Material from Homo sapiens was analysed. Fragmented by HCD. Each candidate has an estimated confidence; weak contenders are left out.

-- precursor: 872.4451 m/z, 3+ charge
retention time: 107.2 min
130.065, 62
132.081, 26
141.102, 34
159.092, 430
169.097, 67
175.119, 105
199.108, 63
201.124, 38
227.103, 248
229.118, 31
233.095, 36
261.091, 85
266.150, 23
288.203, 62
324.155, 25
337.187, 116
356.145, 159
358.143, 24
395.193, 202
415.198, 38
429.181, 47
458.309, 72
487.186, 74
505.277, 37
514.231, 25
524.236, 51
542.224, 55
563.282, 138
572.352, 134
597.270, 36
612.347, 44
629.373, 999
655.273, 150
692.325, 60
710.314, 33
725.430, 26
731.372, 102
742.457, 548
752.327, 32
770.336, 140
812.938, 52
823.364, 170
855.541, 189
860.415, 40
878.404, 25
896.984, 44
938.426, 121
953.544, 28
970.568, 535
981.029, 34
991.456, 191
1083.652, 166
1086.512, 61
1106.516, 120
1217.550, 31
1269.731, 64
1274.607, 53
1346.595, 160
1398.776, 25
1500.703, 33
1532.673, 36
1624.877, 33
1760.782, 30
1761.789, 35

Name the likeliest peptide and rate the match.
MEPEPAPAPAPEEWLDILGNGLLR - 0.99

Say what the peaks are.
internal PA-CO	141.10
immonium W	159.09
internal PA	169.10
y1	175.12
internal EP-CO	199.11
internal LD-CO	201.12
internal EP	227.10
internal LD	229.12
a2	233.10
b2	261.09
internal PAP	266.15
y2	288.20
internal PEP	324.16
internal PAPA	337.19
internal EPE	356.15
b3	358.14
internal PEPA	395.19
internal WLD	415.20
y4	458.31
b4	487.19
internal PAPAPA	505.28
internal PAPEE	524.24
internal PEEW	542.22
internal PEPAPA	563.28
y5	572.35
y6-NH3	612.35
y6	629.37
b6	655.27
internal PAPEEW	710.31
y7-NH3	725.43
y7	742.46
b7	752.33
internal PEEWLD	770.34
y14 2+	812.94
b8	823.36
y8	855.54
y16 2+	896.98
y9-NH3	953.54
y9	970.57
y18 2+	981.03
b10	991.46
y10	1083.65
b12	1217.55
y11	1269.73
b13	1346.60
y12	1398.78
b14	1532.67
y14	1624.88
b16	1760.78
b16 M+1	1761.79

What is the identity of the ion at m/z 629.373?
m/z: 629.373 | Ion: y6 | Description: the last 6 residues (GNGLLR), charge 1+

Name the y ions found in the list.
y1, y2, y4, y5, y6, y7, y8, y9, y10, y11, y12, y14, y16 and y18.

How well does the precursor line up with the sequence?
Taking 872.4440 as the calculated m/z, the error equals +1.3 ppm.

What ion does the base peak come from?
The peak at m/z 629.373 is y6: the last 6 residues (GNGLLR), charge 1+.